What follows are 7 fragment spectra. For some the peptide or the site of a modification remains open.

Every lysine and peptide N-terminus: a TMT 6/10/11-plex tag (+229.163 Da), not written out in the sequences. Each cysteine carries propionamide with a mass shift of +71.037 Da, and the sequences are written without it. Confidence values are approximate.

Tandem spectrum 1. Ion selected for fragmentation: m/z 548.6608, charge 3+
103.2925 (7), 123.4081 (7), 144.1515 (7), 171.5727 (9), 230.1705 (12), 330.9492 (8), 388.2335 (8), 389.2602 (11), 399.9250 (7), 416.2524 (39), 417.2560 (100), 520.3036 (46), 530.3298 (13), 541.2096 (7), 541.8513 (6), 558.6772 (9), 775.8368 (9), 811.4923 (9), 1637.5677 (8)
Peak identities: -
Peptide call: no confident match

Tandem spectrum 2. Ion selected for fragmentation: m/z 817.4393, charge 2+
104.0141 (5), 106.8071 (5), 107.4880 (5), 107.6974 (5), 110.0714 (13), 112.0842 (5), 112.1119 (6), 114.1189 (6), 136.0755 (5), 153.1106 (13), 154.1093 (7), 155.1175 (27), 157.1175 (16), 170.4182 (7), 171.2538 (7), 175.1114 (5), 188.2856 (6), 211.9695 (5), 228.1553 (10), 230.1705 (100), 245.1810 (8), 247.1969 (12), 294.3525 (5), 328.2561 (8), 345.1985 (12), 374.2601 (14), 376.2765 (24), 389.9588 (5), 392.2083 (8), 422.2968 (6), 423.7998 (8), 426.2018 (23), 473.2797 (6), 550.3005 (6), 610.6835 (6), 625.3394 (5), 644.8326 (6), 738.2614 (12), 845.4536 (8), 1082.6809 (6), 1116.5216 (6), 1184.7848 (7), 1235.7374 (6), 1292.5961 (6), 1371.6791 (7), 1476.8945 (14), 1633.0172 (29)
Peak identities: -
Peptide call: none found

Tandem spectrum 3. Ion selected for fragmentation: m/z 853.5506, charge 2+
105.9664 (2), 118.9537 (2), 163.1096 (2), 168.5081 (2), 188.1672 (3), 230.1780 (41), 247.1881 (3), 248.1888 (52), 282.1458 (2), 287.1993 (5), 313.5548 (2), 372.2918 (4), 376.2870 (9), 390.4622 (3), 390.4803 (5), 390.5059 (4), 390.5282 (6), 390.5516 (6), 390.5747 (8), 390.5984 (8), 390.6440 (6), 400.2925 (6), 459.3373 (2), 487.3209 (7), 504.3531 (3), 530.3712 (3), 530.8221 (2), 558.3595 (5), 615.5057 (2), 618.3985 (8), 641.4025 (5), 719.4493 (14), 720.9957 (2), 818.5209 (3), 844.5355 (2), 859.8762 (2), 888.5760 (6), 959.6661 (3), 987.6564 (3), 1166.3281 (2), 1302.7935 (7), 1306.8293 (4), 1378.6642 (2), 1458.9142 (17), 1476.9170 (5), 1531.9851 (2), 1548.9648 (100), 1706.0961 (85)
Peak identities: -
Peptide call: no reliable match

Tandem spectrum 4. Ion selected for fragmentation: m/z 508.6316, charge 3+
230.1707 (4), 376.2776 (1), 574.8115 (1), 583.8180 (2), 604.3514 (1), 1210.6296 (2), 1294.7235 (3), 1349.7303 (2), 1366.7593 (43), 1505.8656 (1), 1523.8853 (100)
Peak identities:
- 1523.8853: prec
- 230.1707: whole tag
- 604.3514: y6++
- 376.2776: y1
- 574.8115: b6++
Peptide call: SGCKNEK 0.60

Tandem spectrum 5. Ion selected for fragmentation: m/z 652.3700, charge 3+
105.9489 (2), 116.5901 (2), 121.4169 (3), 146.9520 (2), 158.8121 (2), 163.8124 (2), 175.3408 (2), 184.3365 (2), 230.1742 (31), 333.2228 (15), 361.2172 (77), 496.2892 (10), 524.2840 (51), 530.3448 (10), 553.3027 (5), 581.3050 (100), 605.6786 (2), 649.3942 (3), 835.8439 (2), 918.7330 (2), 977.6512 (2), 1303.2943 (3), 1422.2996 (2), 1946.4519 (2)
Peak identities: -
Peptide call: none found

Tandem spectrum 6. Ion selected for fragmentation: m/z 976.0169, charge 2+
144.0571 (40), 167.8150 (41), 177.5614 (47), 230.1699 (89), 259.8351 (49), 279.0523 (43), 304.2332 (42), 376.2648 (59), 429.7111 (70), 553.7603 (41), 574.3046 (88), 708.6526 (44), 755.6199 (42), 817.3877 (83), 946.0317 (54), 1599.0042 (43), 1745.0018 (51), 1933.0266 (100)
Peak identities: -
Peptide call: not identified

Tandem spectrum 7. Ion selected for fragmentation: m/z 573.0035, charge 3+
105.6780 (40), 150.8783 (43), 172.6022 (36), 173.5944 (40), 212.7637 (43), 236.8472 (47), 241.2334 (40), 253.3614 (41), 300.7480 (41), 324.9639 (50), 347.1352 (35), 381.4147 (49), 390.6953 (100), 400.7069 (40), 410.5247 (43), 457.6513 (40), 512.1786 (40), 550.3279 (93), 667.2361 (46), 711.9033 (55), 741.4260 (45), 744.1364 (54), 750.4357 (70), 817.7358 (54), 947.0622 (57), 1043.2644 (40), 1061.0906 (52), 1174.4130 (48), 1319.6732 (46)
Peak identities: -
Peptide call: unknown

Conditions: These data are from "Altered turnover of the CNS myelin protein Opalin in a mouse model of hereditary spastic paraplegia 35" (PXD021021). The sample was sourced from Mus musculus. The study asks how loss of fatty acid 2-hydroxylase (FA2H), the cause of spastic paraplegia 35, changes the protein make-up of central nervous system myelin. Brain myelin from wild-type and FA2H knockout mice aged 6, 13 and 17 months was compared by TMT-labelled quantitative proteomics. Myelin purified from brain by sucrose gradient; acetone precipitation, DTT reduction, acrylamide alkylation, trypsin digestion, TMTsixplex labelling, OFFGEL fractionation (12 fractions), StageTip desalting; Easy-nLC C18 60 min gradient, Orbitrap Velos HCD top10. Proteins were proteolysed with trypsin. Spectra were acquired on LTQ Orbitrap Velos. The software merged each recognised isotope cluster into one peak at charge 1.